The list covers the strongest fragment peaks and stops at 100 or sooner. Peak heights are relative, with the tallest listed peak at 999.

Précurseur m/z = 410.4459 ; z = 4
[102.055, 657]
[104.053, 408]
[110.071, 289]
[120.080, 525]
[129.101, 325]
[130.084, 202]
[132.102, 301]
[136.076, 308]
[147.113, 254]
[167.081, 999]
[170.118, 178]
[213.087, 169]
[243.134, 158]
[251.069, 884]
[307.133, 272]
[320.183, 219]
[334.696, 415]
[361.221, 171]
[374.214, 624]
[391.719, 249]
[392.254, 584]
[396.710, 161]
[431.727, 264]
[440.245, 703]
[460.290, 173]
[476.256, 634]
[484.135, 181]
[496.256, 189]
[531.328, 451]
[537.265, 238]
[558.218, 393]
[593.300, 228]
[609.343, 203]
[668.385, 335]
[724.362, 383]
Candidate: SC(mmts)HLAMAPNHAVVSR, 99%
PTMs: methylthio (MMTS) blocking on C2
Calculated monoisotopic mass: 1637.7589 Da
Precursor mass error: -2.7 ppm
Cleavages seen: 7 of 14
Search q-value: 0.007
Order not fixed by the main ion series: S1-A5, M6-A7, V13-R15
Peak identities: 361.221 = y3; 460.290 = y4; 531.328 = y5; 668.385 = y6; 334.696 = y6++; 391.719 = y7++; 440.245 = y8++; 558.218 = b5; 431.727 = y8-NH3++; 104.053 = imm(M); 110.071 = imm(H)

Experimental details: The sample was obtained from Homo sapiens. The study tests whether human amniotic fluid glycoproteins bind the macrophage galactose-type C-type lectin (MGL, CLEC10A), a possible immunoregulatory route during pregnancy. Amniotic fluid proteins were isolated by MGL pull-down and by the GalNAc-binding lectins WFL and VVL, and identified by LC-MS/MS. MGL-isolated proteins were also separated by gel into fractions. Conditions of this sample: material: amniotic fluid. Enzyme used for proteolysis: trypsin. The instrument in this experiment was Orbitrap Exploris 480.